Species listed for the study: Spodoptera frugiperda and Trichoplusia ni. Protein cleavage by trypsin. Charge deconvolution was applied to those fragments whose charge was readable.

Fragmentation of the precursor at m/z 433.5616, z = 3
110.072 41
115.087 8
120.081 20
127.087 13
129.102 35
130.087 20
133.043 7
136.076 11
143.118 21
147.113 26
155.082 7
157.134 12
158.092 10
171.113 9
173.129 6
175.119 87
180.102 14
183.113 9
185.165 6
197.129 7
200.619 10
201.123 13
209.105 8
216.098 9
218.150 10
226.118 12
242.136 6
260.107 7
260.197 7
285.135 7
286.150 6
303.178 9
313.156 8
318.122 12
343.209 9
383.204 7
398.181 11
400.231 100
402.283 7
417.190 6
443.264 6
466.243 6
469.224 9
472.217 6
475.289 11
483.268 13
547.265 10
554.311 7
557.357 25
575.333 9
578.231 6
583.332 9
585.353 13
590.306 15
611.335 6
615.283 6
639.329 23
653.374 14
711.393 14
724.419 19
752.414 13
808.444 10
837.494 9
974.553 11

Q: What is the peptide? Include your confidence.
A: {"LM[Oxidation]HALGLM[Oxidation]PQR": "almost certain, 99%"}

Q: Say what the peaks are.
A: y3+ at 400.231, y1+ at 175.119, imm(H) at 110.072, b6+ at 639.329, a7+ at 724.419, y6-CH4SO+ at 653.374, y4-CH4SO+ at 483.268, b7+ at 752.414, y9-CH4SO+ at 974.553, y1-NH3+ at 158.092, y4+ at 547.265, y3++ at 200.619, b6-CH4SO+ at 575.333, y2+ at 303.178, b4+ at 469.224, y8-CH4SO+ at 837.494, y3-NH3+ at 383.204, b2-CH4SO+ at 197.129, a6+ at 611.335, y2-NH3+ at 286.150

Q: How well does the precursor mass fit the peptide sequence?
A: The deviation from the calculated m/z of 433.5618 is -0.4 ppm.

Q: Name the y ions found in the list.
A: y1, y2, y3 and y4.

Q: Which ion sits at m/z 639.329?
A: The ion observed at m/z 639.329 is b6+. It represents the first 6 residues (LMHALG), charge 1+.